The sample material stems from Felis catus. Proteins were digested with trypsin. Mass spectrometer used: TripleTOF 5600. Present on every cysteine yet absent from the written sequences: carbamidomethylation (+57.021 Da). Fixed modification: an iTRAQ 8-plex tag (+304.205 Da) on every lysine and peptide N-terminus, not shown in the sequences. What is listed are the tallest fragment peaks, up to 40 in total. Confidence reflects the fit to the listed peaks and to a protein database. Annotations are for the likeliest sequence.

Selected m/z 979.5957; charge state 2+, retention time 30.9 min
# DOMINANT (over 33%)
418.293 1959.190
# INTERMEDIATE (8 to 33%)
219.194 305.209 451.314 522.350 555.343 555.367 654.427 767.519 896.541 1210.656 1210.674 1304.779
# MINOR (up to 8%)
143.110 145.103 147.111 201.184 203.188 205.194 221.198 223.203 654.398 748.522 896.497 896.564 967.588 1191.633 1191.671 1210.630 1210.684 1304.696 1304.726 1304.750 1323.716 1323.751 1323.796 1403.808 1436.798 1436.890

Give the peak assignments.
y1+ = 451.314; y2+ = 522.350; y4+ = 748.522; y8+ = 1191.671; y9+ = 1304.779; b1+ = 418.293; b2+ = 555.367; b3+ = 654.427; b4+ = 767.519; b5+ = 896.541; b6+ = 967.588; b8+ = 1210.674; b9+ = 1323.751

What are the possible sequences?
IHVLEAQDLIAK (prob. 99%)